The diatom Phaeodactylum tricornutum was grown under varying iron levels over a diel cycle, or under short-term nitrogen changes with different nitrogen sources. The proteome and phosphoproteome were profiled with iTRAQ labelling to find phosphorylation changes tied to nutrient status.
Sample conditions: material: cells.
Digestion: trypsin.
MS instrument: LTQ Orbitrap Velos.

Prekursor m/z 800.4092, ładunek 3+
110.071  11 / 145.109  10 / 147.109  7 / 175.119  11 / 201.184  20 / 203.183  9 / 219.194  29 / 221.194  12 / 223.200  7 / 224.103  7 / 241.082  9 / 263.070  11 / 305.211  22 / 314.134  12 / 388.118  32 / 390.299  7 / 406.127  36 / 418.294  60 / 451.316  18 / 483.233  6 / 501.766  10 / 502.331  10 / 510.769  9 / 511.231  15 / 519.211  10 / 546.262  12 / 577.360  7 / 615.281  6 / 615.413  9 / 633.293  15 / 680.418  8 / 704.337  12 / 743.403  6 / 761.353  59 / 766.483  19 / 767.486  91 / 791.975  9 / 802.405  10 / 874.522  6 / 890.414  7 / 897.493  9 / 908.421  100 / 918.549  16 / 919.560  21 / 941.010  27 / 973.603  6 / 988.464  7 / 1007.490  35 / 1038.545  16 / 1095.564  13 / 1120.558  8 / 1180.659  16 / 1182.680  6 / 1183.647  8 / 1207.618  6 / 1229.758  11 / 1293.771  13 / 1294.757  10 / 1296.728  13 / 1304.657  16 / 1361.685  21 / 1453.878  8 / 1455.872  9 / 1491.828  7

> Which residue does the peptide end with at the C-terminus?
That is arginine (R).

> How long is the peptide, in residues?
A total of 20 residues.

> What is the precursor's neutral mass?
From (m/z − 1.00728) × 3 we get 2398.206 Da.

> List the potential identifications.
(+42.01)-TDM(+15.99)ISK(+304.21)GPSLVFGASGEQGR
Confidence: confident
Other candidates: none

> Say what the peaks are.
175.119 is y1, 546.262 is y5, 633.293 is y6, 704.337 is y7, 761.353 is y8, 908.421 is y9, 1007.490 is y10, 1304.657 is y13, 1361.685 is y14, 897.493 is y15++, 941.010 is y16++, 406.127 is b3, 519.211 is b4, 1038.545 is b6, 1095.564 is b7, 615.281 is y6-H2O, 890.414 is y9-H2O, 241.082 is b2-H2O, 388.118 is b3-H2O, 510.769 is b6-H2O++, 263.070 is int DM(+15.99), 577.360 is int SK(+304.21)G, 305.211 is tag ion

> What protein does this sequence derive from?
NmrA-like domain-containing protein (PTTT1_LOCUS33160, A0A8J9X8W0), residues 2 to 21.

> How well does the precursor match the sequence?
Expected m/z 800.4108; deviation -2.0 ppm.

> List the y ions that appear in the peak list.
y1, y5, y6, y7, y8, y9, y10, y13, y14, y15 and y16.

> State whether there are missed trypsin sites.
1 found, after K6.